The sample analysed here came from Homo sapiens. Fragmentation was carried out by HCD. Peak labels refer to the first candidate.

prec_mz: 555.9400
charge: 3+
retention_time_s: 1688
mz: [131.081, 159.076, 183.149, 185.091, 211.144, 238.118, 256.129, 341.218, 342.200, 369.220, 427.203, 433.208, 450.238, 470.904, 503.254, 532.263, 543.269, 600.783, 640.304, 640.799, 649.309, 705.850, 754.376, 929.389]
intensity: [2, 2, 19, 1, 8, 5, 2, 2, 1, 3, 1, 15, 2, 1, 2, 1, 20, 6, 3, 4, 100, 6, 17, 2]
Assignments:
a2 131.081
b2 159.076
PL-CO internal 183.149
SP internal 185.091
PL internal 211.144
b3-H2O 238.118
b3 256.129
y6²⁺ 342.200
y8²⁺ 450.238
y13³⁺ 470.904
y14³⁺ 503.254
y15³⁺ 532.263
y10²⁺ 543.269
y11²⁺ 600.783
b13-H2O²⁺ 640.304
b13²⁺ 649.309
y13²⁺ 705.850
y14²⁺ 754.376
Possible identities:
* ASPLPDGESEASRPPR (0.90)
Mods: none | Chemical formula: C69H112N22O26 | Error: -8.2 ppm | Share of listed intensity explained: 88% | Source protein: Brevican core protein (BCAN, Q96GW7)